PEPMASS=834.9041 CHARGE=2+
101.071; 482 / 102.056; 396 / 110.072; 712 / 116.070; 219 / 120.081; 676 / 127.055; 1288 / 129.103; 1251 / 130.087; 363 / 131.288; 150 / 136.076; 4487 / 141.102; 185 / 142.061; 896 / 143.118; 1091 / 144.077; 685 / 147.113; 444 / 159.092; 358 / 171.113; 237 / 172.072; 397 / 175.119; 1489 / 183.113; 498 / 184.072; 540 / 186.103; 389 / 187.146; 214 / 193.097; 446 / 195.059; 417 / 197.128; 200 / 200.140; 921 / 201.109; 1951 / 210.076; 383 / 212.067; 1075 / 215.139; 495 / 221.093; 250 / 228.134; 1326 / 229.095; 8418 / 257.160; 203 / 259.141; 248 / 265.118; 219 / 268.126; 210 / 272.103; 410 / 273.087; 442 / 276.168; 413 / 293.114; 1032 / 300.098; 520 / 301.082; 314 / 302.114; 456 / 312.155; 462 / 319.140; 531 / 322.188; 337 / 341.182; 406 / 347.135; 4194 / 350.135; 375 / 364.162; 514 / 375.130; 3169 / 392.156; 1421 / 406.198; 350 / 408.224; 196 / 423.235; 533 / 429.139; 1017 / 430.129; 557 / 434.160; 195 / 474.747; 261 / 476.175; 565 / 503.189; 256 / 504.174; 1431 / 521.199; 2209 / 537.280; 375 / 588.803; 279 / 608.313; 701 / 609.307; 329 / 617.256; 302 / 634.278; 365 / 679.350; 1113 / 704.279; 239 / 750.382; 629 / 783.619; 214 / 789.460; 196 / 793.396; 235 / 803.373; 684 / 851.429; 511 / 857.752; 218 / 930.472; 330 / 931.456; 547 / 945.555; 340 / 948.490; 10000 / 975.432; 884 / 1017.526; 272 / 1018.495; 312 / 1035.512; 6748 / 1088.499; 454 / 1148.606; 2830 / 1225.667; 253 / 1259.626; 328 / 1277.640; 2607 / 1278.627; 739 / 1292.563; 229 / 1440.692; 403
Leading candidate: (cam)-NGYELSPTAAANFTR
Posterior probability: 60%
Precursor neutral mass: 1667.794 Da
Fragment ions: imm. E (102.056), imm. F (120.081), imm. Y (136.076), a1 (144.077), b1 (172.072), y1 (175.119), internal-GY-CO (193.097), b2-NH3 (212.067), internal-GY (221.093), b2 (229.095), y2-NH3 (259.141), internal-YE-CO (265.118), y2 (276.168), internal-YE (293.114), internal-PTAA (341.182), internal-GYE (350.135), a3 (364.162), b3-NH3 (375.130), b3 (392.156), internal-YEL (406.198), y3 (423.235), y9 2+ (474.747), b4-H2O (503.189), b4-NH3 (504.174), b4 (521.199), y4 (537.280), y5 (608.313), b5-NH3 (617.256), b5 (634.278), y6 (679.350), b6-NH3 (704.279), y7 (750.382), y8 (851.429), y9-H2O (930.472), y9-NH3 (931.456), y9 (948.490), y10-H2O (1017.526), y10-NH3 (1018.495), y10 (1035.512), y11 (1148.606), y12-H2O (1259.626), y12 (1277.640), y13 (1440.692)

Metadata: This sample is of Homo sapiens origin. RIPA/IP buffer lysis, anti-Flag M2 magnetic bead pull-down, 3xFlag peptide elution, reduction, alkylation, trypsin digestion, C18 desalting; LC-MS/MS on Q Exactive. Conditions of this sample: strain: U2OS; material: cells; genotype: stable expression of 3xFlag-tagged C3orf33; treatment: anti-Flag affinity purification; medium: DMEM high glucose with 10% FBS; extract: anti-Flag bead eluate (3xFlag peptide competition). Digestion: trypsin. Acquisition instrument: Q Exactive.